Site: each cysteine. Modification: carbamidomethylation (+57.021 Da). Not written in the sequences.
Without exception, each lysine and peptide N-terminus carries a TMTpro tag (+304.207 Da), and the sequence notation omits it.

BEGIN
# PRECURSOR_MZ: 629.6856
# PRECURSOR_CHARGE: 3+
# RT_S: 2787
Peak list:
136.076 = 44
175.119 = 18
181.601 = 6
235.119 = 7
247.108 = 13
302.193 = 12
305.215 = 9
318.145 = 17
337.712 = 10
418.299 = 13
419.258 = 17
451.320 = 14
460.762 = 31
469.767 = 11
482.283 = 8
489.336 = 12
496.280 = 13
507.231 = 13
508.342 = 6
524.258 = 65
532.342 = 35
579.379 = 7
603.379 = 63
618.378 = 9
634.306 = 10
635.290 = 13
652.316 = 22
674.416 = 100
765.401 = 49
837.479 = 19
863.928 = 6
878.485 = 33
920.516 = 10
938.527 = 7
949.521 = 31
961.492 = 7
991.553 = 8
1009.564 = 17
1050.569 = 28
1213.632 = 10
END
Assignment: NLAAYTALLQPHDR
Reliability: 0.99
Chemical formula: C78[13C]7H136N22[15N]2O24
Theoretical neutral mass: 1886.0335 Da
Explained intensity: 79%
Cleavages seen: 11 of 13
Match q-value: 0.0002
Organism: Mus musculus
Peak labels:
175.119	y1
524.258	y4
652.316	y5
765.401	y6
878.485	y7
949.521	y8
1050.569	y9
1213.632	y10
419.258	b1
532.342	b2
603.379	b3
674.416	b4
837.479	b5
938.527	b6
1009.564	b7
507.231	y4-NH3
634.306	y5-H2O
635.290	y5-NH3
318.145	y5-NH3(2+)
920.516	b6-H2O
991.553	b7-H2O
235.119	internal-PH
136.076	imm. Y
305.215	intact tag

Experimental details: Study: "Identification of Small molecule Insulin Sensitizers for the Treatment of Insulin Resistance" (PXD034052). The biological source of the sample is Mus musculus. Sample conditions: multiplex: pooled TMTpro-16plex channels of mixed experimental conditions. The digesting enzyme was trypsin. Setup: Orbitrap Eclipse, HCD.